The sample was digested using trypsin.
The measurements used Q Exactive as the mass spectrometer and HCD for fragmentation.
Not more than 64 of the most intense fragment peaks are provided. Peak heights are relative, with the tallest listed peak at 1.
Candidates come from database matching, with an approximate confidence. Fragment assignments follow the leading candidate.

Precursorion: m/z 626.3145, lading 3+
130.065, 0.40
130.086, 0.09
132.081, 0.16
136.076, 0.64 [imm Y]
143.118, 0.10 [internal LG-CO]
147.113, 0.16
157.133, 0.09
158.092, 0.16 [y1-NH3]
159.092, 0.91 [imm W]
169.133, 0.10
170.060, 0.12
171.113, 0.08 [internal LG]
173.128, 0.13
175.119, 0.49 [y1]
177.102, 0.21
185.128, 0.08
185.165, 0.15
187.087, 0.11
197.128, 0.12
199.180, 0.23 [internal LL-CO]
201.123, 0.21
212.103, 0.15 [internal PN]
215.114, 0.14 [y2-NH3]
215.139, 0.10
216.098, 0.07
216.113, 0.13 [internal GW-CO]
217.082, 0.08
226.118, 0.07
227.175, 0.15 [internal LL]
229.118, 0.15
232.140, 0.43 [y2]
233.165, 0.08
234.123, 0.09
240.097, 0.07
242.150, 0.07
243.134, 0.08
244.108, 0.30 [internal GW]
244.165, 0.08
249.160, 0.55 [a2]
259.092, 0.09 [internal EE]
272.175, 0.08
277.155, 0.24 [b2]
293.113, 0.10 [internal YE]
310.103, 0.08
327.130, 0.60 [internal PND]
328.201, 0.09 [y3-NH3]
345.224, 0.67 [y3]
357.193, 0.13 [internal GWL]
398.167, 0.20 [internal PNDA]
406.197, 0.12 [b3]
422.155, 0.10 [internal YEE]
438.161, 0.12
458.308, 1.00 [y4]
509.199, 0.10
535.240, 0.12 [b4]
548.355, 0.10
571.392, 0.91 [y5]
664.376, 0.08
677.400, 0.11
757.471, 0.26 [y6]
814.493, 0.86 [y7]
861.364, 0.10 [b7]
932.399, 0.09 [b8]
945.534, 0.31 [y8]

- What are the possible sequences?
  1. LYEEPNDAMGWLLLGR [very strong]

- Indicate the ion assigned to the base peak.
  The signal at m/z 458.308 corresponds to y4, namely the last 4 residues (LLGR), charge 1+.

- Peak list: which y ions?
  y1, y2, y3, y4, y5, y6, y7 and y8.